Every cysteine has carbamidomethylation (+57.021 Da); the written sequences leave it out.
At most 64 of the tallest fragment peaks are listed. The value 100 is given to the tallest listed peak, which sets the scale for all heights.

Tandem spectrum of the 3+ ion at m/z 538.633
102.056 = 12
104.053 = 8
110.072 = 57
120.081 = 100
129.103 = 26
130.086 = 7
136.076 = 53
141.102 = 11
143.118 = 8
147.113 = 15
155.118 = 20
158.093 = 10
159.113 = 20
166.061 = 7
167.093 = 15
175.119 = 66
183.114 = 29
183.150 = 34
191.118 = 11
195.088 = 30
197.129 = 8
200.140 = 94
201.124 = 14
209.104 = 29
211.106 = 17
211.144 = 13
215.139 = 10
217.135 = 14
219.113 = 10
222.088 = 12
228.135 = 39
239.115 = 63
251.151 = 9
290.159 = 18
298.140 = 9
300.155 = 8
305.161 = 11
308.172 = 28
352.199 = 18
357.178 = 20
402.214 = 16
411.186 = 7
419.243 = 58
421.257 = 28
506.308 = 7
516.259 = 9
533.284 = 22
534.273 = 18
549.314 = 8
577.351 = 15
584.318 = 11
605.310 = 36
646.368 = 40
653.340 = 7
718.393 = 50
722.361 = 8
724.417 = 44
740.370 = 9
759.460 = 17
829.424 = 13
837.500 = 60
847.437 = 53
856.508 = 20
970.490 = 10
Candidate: HAVIYSSPIINPFR
Reliability: secure
Formula: C76H116N20O19
Cleavages seen: 10 of 13
Protein match: RRM domain-containing protein (NCU02152, V5IQ03)
Residues: 178-191
Neutral mass: 1612.877 Da
Identified fragments: 110.072 -> immonium H | 120.081 -> immonium F | 136.076 -> immonium Y | 158.093 -> y1-NH3 | 175.119 -> y1 | 209.104 -> b2 | 290.159 -> b3-H2O | 305.161 -> y2-NH3 | 308.172 -> b3 | 402.214 -> y3-NH3 | 419.243 -> y3 | 421.257 -> b4 | 516.259 -> y4-NH3 | 533.284 -> y4 | 584.318 -> b5 | 646.368 -> y5 | 653.340 -> b6-H2O | 740.370 -> b7-H2O | 759.460 -> y6 | 856.508 -> y7

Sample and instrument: Species: Neurospora crassa. Digestion: trypsin. Recorded on Q Exactive.